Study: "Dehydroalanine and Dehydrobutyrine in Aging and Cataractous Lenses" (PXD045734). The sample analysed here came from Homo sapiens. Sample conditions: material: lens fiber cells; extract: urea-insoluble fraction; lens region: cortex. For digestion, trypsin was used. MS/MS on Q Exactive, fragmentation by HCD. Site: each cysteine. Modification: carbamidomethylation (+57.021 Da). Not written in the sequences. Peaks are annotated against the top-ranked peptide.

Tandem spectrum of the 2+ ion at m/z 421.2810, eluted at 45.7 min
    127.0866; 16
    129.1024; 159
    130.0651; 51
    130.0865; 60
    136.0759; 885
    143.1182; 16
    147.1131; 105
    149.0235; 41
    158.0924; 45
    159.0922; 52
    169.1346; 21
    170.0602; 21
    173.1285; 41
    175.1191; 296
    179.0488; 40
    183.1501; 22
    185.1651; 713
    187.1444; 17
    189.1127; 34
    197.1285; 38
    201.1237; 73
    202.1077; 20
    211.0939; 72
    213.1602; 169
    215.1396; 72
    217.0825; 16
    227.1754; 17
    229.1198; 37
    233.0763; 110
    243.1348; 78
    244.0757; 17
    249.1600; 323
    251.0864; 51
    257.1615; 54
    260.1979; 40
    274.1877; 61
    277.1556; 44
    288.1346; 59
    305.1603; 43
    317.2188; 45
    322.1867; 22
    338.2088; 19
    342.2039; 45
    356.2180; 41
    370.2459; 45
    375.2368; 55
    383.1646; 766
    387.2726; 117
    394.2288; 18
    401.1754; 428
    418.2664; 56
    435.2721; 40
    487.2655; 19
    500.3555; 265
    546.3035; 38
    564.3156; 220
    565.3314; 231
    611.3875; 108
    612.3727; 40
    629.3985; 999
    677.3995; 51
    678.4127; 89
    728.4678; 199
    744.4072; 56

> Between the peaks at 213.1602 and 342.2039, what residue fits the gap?
Observed difference: 129.0437. Matching residue: glutamine (Q) with deamidation. Residue mass: 129.0426.

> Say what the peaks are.
y5 at 629.3985; a2 at 185.1651; y1 at 175.1191; y4 at 500.3555; y6 at 728.4678; b2 at 213.1602; y3 at 387.2726; y2 at 274.1877; y2-NH3 at 257.1615; y3-NH3 at 370.2459; y1-NH3 at 158.0924; b3 at 342.2039; internal Q(deam)LL at 356.2180; y5-NH3 at 612.3727

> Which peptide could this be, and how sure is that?
LVQ(deam)LLVR
Assignment confidence: 0.90
Other possibilities: LVELVLR (0.10)
Another sequence also explains some of the peaks.

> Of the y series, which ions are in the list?
y1, y2, y3, y4, y5 and y6.

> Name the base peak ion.
m/z 629.3985 is labelled y5, which refers to the last 5 residues (QLLVR), charge 1+.